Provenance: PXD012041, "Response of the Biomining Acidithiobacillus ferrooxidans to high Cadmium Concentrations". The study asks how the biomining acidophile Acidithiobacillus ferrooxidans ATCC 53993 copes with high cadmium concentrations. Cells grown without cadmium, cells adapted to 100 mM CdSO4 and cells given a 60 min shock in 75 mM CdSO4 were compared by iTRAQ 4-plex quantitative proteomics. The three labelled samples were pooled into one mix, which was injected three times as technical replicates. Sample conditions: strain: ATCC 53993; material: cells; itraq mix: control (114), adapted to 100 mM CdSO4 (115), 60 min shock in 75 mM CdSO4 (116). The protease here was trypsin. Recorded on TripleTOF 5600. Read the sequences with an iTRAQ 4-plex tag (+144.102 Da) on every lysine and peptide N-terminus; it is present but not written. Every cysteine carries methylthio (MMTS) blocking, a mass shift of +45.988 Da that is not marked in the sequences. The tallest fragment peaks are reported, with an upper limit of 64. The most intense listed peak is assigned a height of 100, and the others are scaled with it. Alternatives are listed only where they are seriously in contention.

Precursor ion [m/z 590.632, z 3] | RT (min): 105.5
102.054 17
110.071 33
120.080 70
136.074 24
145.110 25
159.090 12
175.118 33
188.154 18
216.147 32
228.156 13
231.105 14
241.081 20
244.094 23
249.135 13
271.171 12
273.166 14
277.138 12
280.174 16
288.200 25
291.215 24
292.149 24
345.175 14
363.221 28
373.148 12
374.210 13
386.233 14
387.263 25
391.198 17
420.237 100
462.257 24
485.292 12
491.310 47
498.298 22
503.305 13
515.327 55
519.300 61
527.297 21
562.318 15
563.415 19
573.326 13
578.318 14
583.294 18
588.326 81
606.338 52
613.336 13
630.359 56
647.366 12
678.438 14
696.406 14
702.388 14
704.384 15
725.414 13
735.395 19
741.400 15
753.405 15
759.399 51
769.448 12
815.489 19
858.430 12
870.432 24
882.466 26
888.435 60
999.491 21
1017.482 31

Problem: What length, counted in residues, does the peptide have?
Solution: Length: 14 residues.

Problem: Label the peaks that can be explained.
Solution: 102.05: Imm-E, 120.08: Imm-F, 145.11: whole tag, 175.12: y1, 188.15: a1, 216.15: b1, 244.09: int(DQ), 288.20: y2, 363.22: b2, 391.20: int(FGVS), 420.24: b3, 491.31: a4, 498.30: y4-NH3, 515.33: y4, 519.30: b4, 588.33: b5-H2O, 606.34: b5, 613.34: y5-NH3, 630.36: y5, 725.41: a6, 735.40: b6-H2O, 741.40: y6-H2O, 753.41: b6, 759.40: y6, 870.43: y7-H2O, 888.44: y7, 999.49: y8-H2O, 1017.48: y8

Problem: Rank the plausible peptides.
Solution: AFGVSFEEEDQVIR (99%)

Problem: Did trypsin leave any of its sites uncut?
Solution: Zero missed sites.